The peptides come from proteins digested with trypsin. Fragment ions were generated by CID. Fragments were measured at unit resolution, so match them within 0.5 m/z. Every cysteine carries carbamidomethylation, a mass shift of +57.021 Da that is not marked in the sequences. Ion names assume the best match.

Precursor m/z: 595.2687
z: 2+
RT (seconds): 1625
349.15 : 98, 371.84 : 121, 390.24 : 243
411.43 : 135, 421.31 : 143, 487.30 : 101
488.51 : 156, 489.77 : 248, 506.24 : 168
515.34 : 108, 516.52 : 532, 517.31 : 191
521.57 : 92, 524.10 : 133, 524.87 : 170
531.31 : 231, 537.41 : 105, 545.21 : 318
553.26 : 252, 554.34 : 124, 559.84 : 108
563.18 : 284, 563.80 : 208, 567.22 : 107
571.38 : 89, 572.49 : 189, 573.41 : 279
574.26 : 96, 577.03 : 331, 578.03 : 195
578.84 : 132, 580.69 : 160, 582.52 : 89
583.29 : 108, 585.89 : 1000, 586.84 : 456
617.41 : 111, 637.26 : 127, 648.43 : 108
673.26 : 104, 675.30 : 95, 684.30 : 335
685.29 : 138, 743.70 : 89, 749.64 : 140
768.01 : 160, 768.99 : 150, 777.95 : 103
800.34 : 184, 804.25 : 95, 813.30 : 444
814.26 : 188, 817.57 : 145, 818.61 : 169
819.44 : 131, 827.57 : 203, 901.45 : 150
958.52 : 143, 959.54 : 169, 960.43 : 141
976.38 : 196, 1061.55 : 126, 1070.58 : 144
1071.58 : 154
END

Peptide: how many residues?
10 residues in total.

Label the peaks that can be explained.
p-18^2 at 585.89, y6 at 813.30, y5 at 684.30, y4 at 553.26, y3 at 390.24, y7 at 976.38, y6 M+1 at 814.26, b7 at 800.34, b5 at 506.24, y5 M+1 at 685.29, b6 at 637.26, y4 M+1 at 554.34, y9^2 at 559.84, a4 at 349.15

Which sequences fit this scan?
AAAYEMYSQR
Confidence: very high, 99%
Also possible: none

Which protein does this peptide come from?
Uncharacterized protein (CHLRE_08g385300v5, A8IYY9), residues 315 to 324.

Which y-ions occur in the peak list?
y3, y4, y5, y6, y7 and y9.